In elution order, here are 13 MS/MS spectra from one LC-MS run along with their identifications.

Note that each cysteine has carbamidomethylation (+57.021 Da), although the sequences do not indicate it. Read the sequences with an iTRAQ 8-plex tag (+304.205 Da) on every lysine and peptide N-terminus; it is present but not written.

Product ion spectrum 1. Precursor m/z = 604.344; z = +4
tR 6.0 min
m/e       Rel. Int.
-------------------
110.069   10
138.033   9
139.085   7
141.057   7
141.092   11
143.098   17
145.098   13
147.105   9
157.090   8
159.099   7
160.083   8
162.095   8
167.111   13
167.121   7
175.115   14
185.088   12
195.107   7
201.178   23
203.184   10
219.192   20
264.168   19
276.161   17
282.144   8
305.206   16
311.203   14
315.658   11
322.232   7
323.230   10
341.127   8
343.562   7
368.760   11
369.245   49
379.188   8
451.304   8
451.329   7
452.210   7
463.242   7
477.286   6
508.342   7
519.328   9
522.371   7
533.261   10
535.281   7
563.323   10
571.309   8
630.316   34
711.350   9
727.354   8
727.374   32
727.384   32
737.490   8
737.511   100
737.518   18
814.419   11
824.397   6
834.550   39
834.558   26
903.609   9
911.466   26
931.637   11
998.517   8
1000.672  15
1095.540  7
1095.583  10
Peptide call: KPPPPPPPSPSPPAGETR
Posterior probability: 0.99
Other contenders: none close
Chemical formula: C96[13C]14H176N28[15N]2O30
Backbone bonds with an ion: 9 of 17
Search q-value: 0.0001
Precursor neutral mass: 2413.347 Da
Ion assignments: internal PPS = 282.144, y6(2+) = 315.658, internal PPAGE = 452.210, y5 = 533.261, y6 = 630.316, y7 = 727.374, b1 = 737.511, y8 = 814.419, b2 = 834.558, a3 = 903.609, y9 = 911.466, b3 = 931.637, y11 = 1095.540

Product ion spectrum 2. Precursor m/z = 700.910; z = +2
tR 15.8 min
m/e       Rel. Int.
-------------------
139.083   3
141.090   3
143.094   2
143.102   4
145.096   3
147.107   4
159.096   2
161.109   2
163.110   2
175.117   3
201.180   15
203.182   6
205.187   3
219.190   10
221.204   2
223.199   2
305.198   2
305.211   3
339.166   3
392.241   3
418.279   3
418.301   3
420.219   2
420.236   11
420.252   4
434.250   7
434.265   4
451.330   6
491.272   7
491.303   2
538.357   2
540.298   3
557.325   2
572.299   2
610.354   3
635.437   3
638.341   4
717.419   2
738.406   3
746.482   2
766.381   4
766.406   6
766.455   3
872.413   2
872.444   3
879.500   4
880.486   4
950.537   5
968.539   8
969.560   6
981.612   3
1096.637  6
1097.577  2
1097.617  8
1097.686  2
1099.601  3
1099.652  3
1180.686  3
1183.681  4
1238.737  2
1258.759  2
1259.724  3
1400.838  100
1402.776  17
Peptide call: DAFQLAK
Posterior probability: 0.90
Other contenders: none close
Chemical formula: C50[13C]14H105N15[15N]2O17
Backbone bonds with an ion: 6 of 6
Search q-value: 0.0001
Precursor neutral mass: 1399.805 Da
Ion assignments: intact tag = 305.211, a1 = 392.241, b1 = 420.236, b2 = 491.272, y6(2+) = 491.303, a3 = 610.354, y3 = 635.437, b3 = 638.341, a4 = 738.406, y4-17 = 746.482, b4 = 766.406, b5 = 879.500, b6 = 950.537, y6 = 981.612, p = 1400.838

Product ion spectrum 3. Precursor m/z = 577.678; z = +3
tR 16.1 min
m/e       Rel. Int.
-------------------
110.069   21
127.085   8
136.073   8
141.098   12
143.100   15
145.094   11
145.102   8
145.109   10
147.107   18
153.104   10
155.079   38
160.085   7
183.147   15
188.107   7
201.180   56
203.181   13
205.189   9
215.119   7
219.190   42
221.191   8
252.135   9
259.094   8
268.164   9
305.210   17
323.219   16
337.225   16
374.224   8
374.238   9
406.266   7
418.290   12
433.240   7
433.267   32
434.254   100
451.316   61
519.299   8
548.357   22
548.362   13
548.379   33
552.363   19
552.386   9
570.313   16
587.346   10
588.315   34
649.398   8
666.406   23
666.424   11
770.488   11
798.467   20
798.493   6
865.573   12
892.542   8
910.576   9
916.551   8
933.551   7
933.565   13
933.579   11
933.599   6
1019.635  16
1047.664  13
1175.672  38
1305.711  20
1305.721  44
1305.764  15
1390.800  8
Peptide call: EPGPLPGINTK
Posterior probability: 0.99
Other contenders: none close
Chemical formula: C64[13C]14H131N19[15N]2O22
Backbone bonds with an ion: 5 of 10
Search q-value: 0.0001
Precursor neutral mass: 1730.012 Da
Ion assignments: internal PGP = 252.135, internal GPL = 268.164, intact tag = 305.210, a1 = 406.266, b1 = 434.254, y1 = 451.316, y2 = 552.363, b3-18 = 570.313, y10(2+) = 649.398, y3 = 666.406, b5 = 798.467, y6-17 = 916.551, y6 = 933.565

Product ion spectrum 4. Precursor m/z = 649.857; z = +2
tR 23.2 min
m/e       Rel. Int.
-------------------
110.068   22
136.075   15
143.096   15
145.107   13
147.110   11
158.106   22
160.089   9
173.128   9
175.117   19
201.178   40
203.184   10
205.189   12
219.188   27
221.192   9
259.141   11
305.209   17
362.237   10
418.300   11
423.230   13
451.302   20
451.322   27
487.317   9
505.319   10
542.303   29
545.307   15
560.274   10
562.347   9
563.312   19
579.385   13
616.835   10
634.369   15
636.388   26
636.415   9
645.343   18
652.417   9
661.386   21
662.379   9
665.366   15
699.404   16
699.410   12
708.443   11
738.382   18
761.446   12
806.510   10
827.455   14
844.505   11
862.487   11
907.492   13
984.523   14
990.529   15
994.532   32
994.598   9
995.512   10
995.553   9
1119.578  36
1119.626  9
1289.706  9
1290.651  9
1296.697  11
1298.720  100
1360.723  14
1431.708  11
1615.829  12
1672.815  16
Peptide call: SLEIEFTR
Posterior probability: 0.90
Other contenders: none close
Chemical formula: C51[13C]7H95N14[15N]O18
Backbone bonds with an ion: 4 of 7
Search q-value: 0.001
Precursor neutral mass: 1297.699 Da
Ion assignments: y1 = 175.117, y2-17 = 259.141, intact tag = 305.209, y3 = 423.230, b2-18 = 487.317, b3 = 634.369, y5 = 665.366, y7 = 907.492, p = 1298.720
Likely co-fragmented peptide: GNSVVTVEALEPVNRG, charge 3, m/z 649.02; its peaks: y5 = 542.303, b4 = 662.379, b5 = 761.446, b6 = 862.487

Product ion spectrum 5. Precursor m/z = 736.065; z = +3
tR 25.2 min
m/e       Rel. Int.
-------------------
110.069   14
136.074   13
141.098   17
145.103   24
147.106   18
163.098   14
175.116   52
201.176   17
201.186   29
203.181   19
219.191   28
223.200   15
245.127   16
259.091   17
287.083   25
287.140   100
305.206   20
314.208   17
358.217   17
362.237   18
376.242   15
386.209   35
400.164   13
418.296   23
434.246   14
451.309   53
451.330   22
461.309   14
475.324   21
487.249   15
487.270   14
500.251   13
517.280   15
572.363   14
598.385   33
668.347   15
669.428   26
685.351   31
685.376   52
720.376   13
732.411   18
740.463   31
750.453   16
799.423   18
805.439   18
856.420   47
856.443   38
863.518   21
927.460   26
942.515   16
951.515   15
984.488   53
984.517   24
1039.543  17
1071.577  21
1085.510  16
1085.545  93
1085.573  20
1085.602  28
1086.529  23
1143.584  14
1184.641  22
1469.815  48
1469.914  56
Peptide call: GVTSTIVTTTHNAPFISR
Posterior probability: 0.90
Other contenders: none close
Chemical formula: C90[13C]7H160N27[15N]O30
Backbone bonds with an ion: 5 of 17
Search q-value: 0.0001
Precursor neutral mass: 2205.173 Da
Ion assignments: imm. H = 110.069, y1 = 175.116, y2-17 = 245.127, b1 = 362.237, b2 = 461.309, y13-17(2+) = 720.376, b5-18 = 732.411, b6 = 863.518, y10 = 1143.584

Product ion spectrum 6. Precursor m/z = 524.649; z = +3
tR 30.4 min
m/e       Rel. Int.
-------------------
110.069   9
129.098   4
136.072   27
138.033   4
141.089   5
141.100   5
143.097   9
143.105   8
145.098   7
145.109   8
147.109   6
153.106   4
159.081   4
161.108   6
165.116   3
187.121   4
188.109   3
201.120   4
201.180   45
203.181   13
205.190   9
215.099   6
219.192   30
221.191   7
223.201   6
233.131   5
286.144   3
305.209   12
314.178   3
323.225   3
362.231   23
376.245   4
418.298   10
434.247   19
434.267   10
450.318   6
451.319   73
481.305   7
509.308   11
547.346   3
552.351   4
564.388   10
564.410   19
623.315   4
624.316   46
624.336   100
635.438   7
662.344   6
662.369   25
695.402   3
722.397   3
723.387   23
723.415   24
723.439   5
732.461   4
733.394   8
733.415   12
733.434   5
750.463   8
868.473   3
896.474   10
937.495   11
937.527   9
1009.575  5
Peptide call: GFDVVDAIK
Posterior probability: 0.99
Other contenders: none close
Chemical formula: C58[13C]14H118N16[15N]2O20
Backbone bonds with an ion: 8 of 8
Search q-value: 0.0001
Precursor neutral mass: 1570.925 Da
Ion assignments: b1 = 362.231, y1 = 451.319, a2 = 481.305, b2 = 509.308, y2 = 564.410, b3 = 624.336, y3 = 635.438, a4 = 695.402, b4 = 723.387, y4-18 = 732.461, y4-17 = 733.434, y4 = 750.463, b6 = 937.495

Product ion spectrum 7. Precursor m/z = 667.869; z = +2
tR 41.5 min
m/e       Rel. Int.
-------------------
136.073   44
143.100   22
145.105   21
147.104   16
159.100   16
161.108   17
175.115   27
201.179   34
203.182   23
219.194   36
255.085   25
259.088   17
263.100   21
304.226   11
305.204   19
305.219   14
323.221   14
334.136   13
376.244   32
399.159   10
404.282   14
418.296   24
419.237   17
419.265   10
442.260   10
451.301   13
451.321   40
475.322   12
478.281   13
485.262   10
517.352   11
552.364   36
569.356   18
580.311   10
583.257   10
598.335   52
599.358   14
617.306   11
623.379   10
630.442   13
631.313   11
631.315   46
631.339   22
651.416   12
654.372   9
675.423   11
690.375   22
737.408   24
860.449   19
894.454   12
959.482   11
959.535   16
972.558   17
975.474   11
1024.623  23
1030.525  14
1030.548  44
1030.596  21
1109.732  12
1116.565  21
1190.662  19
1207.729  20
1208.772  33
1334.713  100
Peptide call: AVFDLYFR
Posterior probability: 0.85
Other contenders: none close
Chemical formula: C58[13C]7H95N14[15N]O15
Backbone bonds with an ion: 4 of 7
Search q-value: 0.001
Precursor neutral mass: 1333.723 Da
Ion assignments: imm. Y = 136.073, y1 = 175.115, b1 = 376.244, b2 = 475.322, y4 = 598.335, b4 = 737.408, y7 = 959.482

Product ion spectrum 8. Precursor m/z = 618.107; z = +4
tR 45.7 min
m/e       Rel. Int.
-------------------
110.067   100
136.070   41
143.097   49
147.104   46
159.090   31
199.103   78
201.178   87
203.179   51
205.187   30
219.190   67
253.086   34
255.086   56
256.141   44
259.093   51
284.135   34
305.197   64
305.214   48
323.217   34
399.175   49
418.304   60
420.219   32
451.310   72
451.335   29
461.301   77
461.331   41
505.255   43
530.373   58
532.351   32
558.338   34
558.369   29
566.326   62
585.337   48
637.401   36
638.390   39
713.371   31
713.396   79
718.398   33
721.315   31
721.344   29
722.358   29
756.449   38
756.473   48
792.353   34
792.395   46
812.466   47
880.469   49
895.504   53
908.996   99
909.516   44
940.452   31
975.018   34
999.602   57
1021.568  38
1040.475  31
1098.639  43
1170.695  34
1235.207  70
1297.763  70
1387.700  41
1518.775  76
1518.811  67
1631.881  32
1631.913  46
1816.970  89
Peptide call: ARPLQEVAQLIGDHWK
Posterior probability: 0.90
Other contenders: none close
Chemical formula: C98[13C]14H181N31[15N]2O29
Backbone bonds with an ion: 6 of 15
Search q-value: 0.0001
Precursor neutral mass: 2468.399 Da
Ion assignments: imm. W = 159.090, intact tag = 305.214, y1 = 451.310, b2 = 532.351, y2 = 637.401, y3-18 = 756.449, b6 = 999.602, b7 = 1098.639, b9 = 1297.763
Likely co-fragmented peptide: GFGFVTFASEQAMR, charge 3, m/z 617.98; its peaks: y4 = 505.255, b3 = 566.326, b4 = 713.396, b5 = 812.466

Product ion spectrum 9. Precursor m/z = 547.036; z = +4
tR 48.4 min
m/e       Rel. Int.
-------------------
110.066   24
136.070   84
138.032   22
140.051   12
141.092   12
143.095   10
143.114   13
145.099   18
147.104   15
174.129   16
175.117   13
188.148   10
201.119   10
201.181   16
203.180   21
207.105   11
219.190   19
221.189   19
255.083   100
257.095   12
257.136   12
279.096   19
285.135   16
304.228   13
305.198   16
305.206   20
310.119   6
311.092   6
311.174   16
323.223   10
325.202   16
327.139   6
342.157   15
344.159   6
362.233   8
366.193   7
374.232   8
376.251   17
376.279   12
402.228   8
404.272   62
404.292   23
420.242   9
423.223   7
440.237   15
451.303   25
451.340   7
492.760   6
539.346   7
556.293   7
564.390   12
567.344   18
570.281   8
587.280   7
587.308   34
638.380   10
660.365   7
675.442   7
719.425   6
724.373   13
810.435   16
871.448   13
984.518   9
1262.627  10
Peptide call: VYADGIYDLFHFGHAR
Posterior probability: 0.99
Other contenders: none close
Chemical formula: C96[13C]7H145N26[15N]O26
Backbone bonds with an ion: 10 of 15
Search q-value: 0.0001
Precursor neutral mass: 2184.115 Da
Ion assignments: y1 = 175.117, y3-17 = 366.193, a1 = 376.279, y4 = 440.237, y8(2+) = 492.760, a2 = 539.346, b2 = 567.344, y5-17 = 570.281, y5 = 587.308, b3 = 638.380, y6 = 724.373, b5 = 810.435, y7 = 871.448, y8 = 984.518, y10 = 1262.627

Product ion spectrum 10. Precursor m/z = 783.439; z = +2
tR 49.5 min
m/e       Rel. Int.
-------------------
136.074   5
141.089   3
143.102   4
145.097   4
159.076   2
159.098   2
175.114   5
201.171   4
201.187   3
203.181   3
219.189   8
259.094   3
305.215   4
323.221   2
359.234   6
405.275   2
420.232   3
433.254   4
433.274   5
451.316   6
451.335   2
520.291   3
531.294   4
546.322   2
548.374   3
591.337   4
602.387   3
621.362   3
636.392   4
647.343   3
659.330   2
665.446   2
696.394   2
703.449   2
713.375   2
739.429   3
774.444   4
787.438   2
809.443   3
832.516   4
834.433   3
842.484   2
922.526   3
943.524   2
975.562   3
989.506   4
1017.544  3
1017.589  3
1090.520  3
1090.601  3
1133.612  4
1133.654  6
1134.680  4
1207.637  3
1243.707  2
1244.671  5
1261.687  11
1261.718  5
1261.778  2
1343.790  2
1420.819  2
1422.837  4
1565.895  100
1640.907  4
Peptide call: QSAFALLGDLAR
Posterior probability: 0.90
Other contenders: none close
Chemical formula: C63[13C]7H116N19[15N]O20
Backbone bonds with an ion: 6 of 11
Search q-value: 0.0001
Precursor neutral mass: 1564.863 Da
Ion assignments: y3 = 359.234, a1 = 405.275, b1 = 433.274, y5 = 531.294, b3 = 591.337, p-18(2+) = 774.444, b5 = 809.443, b6 = 922.526, y9 = 975.562, b7-18 = 1017.589, y11 = 1133.612, p = 1565.895

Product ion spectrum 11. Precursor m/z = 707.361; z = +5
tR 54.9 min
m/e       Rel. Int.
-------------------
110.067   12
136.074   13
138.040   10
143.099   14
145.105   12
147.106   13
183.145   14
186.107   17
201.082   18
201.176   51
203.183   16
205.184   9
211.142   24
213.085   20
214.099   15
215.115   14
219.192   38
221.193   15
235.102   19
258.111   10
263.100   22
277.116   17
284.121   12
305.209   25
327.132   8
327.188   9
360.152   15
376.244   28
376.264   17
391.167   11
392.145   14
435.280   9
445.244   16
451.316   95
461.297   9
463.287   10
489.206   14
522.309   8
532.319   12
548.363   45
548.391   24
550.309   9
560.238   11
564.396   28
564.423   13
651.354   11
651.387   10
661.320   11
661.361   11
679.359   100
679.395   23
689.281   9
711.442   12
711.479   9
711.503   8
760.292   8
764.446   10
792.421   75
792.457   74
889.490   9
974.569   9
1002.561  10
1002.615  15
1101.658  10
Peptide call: ASSELPLVGNTAPDFEAEAVFDQEFIK
Posterior probability: 0.90
Other contenders: none close
Chemical formula: C146[13C]14H246N36[15N]2O51
Backbone bonds with an ion: 10 of 26
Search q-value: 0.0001
Precursor neutral mass: 3531.769 Da
Ion assignments: internal APD = 284.121, intact tag = 305.209, internal PDF = 360.152, b1 = 376.244, internal DFE = 392.145, a2 = 435.280, y1 = 451.316, b2 = 463.287, a3 = 522.309, b3 = 550.309, y2 = 564.396, a4 = 651.354, b4 = 679.359, y3 = 711.479, y11-17(2+) = 792.421, b6 = 889.490, b7 = 1002.561, b8 = 1101.658

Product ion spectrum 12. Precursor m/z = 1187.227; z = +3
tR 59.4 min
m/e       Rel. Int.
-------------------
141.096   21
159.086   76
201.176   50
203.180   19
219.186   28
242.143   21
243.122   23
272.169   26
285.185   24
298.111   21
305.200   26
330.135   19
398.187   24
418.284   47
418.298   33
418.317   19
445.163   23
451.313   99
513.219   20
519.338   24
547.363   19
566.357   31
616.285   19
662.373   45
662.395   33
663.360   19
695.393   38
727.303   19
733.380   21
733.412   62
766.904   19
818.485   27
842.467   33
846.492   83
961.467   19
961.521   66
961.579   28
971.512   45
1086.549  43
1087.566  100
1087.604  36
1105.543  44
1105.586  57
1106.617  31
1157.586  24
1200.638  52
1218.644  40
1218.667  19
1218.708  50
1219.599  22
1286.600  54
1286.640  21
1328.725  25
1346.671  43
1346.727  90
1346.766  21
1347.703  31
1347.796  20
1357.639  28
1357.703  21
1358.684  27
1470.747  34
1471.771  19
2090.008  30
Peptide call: IEDAIDGSIQWLDSNQLAEADEFEDK
Posterior probability: 0.99
Other contenders: none close
Chemical formula: C141[13C]14H239N37[15N]2O56
Backbone bonds with an ion: 18 of 25
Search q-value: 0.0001
Precursor neutral mass: 3558.659 Da
Ion assignments: b1 = 418.298, internal EADE = 445.163, y1 = 451.313, a2 = 519.338, y2 = 566.357, b3 = 662.373, y3 = 695.393, b4 = 733.412, y4 = 842.467, b5 = 846.492, b6 = 961.521, y5 = 971.512, y6 = 1086.549, b8-18 = 1087.566, b8 = 1105.586, y7 = 1157.586, b9-18 = 1200.638, b9 = 1218.644, y18-17(2+) = 1219.599, y8 = 1286.600, b10-18 = 1328.725, b10 = 1346.727, y9 = 1357.639, y10 = 1470.747, b16 = 2090.008

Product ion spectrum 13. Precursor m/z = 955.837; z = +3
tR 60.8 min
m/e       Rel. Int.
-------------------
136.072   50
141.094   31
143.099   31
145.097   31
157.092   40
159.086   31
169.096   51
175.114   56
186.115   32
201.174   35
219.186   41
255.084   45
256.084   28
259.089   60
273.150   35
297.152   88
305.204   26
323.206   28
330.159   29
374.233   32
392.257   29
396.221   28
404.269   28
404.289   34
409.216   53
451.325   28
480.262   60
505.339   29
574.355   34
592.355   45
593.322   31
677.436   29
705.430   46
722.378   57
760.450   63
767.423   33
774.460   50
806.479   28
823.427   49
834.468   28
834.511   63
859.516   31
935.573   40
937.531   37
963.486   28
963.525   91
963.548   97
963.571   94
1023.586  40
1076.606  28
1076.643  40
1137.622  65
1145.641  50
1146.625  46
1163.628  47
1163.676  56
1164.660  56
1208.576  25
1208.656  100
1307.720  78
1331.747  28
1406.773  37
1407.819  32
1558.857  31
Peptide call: SLSLEEISPAQVVANSLTEIAYAR
Posterior probability: 0.90
Other contenders: none close
Chemical formula: C119[13C]7H209N32[15N]O42
Backbone bonds with an ion: 11 of 23
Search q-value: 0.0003
Precursor neutral mass: 2864.489 Da
Ion assignments: internal PAQ = 297.152, internal PAQV = 396.221, y3 = 409.216, y4 = 480.262, b3-18 = 574.355, b3 = 592.355, y6 = 722.378, y7 = 823.427, b6 = 963.525, b7 = 1076.606, y21(2+) = 1137.622, b8-18 = 1145.641, b8 = 1163.628, y12 = 1307.720, b10 = 1331.747, y13 = 1406.773, b12 = 1558.857

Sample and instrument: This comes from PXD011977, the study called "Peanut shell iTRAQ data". The analysed material came from Arachis hypogaea. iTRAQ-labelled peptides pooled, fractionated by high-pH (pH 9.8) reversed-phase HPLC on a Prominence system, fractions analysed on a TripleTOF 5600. The sample: run type: fraction series; material: shell; extract: high-pH reversed-phase peptide fraction; itraq channels: mixed treatment conditions. Peptides were produced with trypsin as the protease. Spectra were acquired on TripleTOF 5600.